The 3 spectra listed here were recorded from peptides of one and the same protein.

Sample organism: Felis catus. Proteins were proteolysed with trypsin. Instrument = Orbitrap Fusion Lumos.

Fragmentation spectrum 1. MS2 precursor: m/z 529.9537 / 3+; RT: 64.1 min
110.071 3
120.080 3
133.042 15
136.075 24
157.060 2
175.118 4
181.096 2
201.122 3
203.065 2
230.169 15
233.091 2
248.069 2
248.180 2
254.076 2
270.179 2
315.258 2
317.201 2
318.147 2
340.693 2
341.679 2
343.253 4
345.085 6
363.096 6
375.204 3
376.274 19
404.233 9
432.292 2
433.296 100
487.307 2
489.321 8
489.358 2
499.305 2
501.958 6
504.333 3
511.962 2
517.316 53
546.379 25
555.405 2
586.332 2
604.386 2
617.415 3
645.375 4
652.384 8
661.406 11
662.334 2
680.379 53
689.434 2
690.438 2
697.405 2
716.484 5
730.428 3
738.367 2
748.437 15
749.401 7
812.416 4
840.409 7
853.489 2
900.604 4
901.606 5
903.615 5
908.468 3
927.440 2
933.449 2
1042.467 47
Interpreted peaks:
ion	m/z
y1+	376.274
y2+	433.296
y3+	546.379
y4+	661.406
y5+	748.437
y6+	908.468
b1+	317.201
b2+	404.233
b3+	517.316
b4+	680.379
b5+	840.409
b6+	927.440
b7+	1042.467
y5-H2O+	730.428
b3-H2O+	499.305
a3+	489.321
a4+	652.384
a5+	812.416
internal SL	201.122
internal SD	203.065
internal C[+57.0215]S	248.069
internal C[+57.0215]SD-H2O	345.085
internal C[+57.0215]SD	363.096
immonium C(cam)	133.042
immonium Y	136.075
tag ion	230.169
Putative peptide: [+229.1629]-SSLYC[+57.0215]SDIGK[+229.1629]
ID confidence: 99%

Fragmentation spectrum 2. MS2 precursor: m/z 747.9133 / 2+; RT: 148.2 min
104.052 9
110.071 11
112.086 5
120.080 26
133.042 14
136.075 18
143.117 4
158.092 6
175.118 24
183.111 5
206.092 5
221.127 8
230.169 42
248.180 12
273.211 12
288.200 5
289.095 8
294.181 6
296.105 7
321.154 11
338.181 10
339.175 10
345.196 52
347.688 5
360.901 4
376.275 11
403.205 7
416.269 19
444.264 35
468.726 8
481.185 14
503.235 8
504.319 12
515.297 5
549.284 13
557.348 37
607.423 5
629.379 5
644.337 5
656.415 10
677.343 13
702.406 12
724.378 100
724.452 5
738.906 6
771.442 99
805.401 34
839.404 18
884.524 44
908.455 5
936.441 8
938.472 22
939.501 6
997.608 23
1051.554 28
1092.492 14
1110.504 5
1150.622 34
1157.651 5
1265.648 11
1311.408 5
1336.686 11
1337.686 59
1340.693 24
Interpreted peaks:
ion	m/z
y1+	175.118
y2+	338.181
y5+	724.378
y6+	839.404
y7+	938.472
y8+	1051.554
y9+	1150.622
b1+	345.196
b2+	444.264
b3+	557.348
b4+	656.415
b5+	771.442
b6+	884.524
b7+	997.608
y1-NH3+	158.092
y2-NH3+	321.154
y3-NH3+	481.185
a2+	416.269
precursor-H2O++	738.906
immonium R-NH3	112.086
immonium C(cam)	133.042
immonium Y	136.075
tag ion	230.169
Putative peptide: [+229.1629]-DVIVDLLC[+57.0215]YR
ID confidence: 99%

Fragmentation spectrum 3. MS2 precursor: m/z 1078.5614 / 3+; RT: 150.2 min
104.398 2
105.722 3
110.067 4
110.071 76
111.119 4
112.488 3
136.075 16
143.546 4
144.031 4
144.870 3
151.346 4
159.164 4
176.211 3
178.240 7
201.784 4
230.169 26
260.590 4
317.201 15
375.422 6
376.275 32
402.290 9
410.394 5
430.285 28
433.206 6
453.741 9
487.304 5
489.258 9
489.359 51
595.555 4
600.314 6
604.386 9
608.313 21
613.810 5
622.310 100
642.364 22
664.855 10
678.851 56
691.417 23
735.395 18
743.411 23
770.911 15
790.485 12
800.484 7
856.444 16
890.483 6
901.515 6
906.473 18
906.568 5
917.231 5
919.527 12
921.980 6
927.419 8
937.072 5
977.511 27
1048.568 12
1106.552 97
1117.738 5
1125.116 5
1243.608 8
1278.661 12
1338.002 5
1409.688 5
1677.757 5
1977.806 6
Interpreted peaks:
ion	m/z
y1+	376.275
y2+	489.359
y3+	604.386
y4+	691.417
y5+	790.485
y6+	919.527
y7+	1048.568
y9+	1278.661
y10+	1409.688
b1+	317.201
b2+	430.285
b4+	642.364
b5+	743.411
b6+	906.473
b7+	977.511
b8+	1106.552
b9+	1243.608
b9++	622.310
b10++	678.851
b11++	735.395
b12++	770.911
b14++	856.444
y6-H2O+	901.515
a2+	402.290
immonium H	110.071
immonium Y	136.075
tag ion	230.169
Putative peptide: [+229.1629]-SIPDTYAEHLIANGLMTEEEVSDIK[+229.1629]
ID confidence: 99%

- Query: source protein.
  2-oxoadipate dehydrogenase complex component E1 (DHTKD1, A0ABI7Y358).

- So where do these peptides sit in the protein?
  SSLYCSDIGK (380-389), DVIVDLLCYR (423-432), SIPDTYAEHLIANGLMTEEEVSDIK (458-482).

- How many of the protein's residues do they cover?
  45 of 920 residues covered (5%).